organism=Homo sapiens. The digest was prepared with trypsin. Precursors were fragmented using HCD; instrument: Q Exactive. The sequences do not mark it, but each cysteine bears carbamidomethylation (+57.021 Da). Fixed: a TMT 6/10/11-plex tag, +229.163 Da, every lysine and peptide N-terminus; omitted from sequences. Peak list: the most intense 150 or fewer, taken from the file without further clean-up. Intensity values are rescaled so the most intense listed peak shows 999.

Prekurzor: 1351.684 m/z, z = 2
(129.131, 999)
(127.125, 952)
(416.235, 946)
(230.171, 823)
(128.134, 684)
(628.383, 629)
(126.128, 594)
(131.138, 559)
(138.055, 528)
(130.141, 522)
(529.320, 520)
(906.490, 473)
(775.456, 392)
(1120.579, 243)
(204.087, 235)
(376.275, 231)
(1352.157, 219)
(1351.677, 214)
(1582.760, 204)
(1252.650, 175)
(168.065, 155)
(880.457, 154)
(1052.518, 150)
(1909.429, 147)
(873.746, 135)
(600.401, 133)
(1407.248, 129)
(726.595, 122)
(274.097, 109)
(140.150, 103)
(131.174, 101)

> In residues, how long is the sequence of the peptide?
20 residues.

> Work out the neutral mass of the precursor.
2701.353 Da [(m/z − 1.00728) × 2].

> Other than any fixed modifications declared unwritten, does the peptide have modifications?
No, none to report.

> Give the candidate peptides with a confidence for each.
ADLVFMVDGSWSIGDENFNK
Confidence in the match: near certain

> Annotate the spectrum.
126.128 (tag reporter), 127.125 (tag reporter), 128.134 (tag reporter), 129.131 (tag reporter), 130.141 (tag reporter), 131.138 (tag reporter), 230.171 (cleaved tag), 376.275 (y(1)), 416.235 (b(2)), 529.320 (b(3)), 628.383 (b(4)), 775.456 (b(5)), 880.457 (y(5)), 906.490 (b(6)), 1052.518 (y(7)), 1120.579 (b(8)), 1252.650 (y(9)), 1351.677 (prec^2), 1582.760 (y(12))

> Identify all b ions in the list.
b2, b3, b4, b5, b6 and b8.

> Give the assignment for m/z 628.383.
m/z 628.383 is labelled b(4), which refers to the first 4 residues (ADLV), charge 1+.

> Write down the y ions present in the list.
y1, y5, y7, y9 and y12.